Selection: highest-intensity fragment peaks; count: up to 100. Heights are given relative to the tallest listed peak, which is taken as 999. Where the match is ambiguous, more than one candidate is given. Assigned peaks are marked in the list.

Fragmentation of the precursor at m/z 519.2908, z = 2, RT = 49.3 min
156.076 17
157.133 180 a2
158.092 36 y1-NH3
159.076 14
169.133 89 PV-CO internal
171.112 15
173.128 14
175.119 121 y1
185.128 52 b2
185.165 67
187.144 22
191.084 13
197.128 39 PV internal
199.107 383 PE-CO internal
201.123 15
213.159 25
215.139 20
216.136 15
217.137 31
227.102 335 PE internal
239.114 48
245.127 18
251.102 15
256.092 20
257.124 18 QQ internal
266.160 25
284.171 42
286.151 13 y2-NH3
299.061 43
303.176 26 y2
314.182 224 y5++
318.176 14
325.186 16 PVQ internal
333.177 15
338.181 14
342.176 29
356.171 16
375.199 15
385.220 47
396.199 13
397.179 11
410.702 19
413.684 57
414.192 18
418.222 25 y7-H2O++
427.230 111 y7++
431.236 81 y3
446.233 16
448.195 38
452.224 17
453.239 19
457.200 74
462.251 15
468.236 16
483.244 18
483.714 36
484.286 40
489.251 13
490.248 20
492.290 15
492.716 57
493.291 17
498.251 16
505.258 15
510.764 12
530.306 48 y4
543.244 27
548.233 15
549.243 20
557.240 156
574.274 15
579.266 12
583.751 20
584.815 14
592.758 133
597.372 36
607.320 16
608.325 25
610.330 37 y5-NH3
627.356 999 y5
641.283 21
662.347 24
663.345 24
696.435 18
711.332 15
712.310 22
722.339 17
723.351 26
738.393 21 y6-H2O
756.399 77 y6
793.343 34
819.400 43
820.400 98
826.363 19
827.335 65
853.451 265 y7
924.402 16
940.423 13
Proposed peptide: ALPEPVQQR, secure
Modified residues: none
Precursor mass error: +0.5 ppm
Backbone bonds with an ion: 7 of 8
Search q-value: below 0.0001
Species: Ruegeria pomeroyi
Stretches of unproven order: A1-L2

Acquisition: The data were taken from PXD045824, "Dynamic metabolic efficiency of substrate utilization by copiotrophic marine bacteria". Species listed for the study: Alteromonas macleodii and Ruegeria pomeroyi DSS-3. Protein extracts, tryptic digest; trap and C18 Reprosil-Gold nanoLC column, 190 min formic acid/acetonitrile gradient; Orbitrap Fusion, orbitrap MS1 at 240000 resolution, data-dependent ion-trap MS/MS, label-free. Recorded for this sample: strain: DSS-3; material: cells; medium: acetate. Peptides were generated by digestion with trypsin. Instrument of acquisition: Orbitrap Fusion.